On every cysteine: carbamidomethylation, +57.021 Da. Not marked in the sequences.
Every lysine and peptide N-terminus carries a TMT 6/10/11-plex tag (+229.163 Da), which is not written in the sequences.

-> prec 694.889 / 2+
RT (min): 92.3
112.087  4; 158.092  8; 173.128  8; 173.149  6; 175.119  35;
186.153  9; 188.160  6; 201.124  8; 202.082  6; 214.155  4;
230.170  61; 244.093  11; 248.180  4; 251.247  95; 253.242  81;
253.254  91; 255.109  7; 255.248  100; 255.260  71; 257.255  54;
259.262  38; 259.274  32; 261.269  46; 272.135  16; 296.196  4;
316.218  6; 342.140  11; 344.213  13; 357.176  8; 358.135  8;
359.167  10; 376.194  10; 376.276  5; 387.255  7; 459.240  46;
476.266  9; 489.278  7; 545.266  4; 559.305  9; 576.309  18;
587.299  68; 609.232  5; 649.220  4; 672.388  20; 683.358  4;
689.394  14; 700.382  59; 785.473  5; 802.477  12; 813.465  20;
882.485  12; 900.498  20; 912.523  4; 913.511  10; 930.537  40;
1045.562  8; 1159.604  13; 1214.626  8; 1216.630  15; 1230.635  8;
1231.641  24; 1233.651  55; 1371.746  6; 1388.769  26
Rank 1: NDQLISISNR
How sure: almost certain, 99%
PTMs: only the fixed ones; Theoretical neutral mass: 1387.7622 Da; Intensity explained: 40%; Backbone bonds with an ion: 8 of 9; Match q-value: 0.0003; Taxon: Mytilus galloprovincialis; Order taken from the database: S8-N9
Fragment annotation:
y1	175.12
y3	376.19
y4	489.28
y5	576.31
y6	689.39
y7	802.48
y8	930.54
y9	1045.56
b1	344.21
b2	459.24
b3	587.30
b4	700.38
b5	813.47
b6	900.50
y1-NH3	158.09
y2-NH3	272.14
y3-NH3	359.17
y8-H2O	912.52
y8-NH3	913.51
b4-NH3	683.36
b6-H2O	882.49
a1	316.22
a3	559.31
a4	672.39
a5	785.47
precursor	1388.77
int. DQL	357.18
R-NH3 immonium	112.09
tag ion	230.17

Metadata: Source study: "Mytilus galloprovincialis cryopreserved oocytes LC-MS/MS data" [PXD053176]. The sample material stems from Mytilus galloprovincialis. Recorded for this sample: material: oocytes; multiplexed conditions: seawater control, DMSO 1.5 M, ethylene glycol 1.5 M, each cryoprotectant with flash freezing or monitored slow freezing; fraction: 4. Enzyme: trypsin. Instrument of acquisition: LTQ Orbitrap Elite.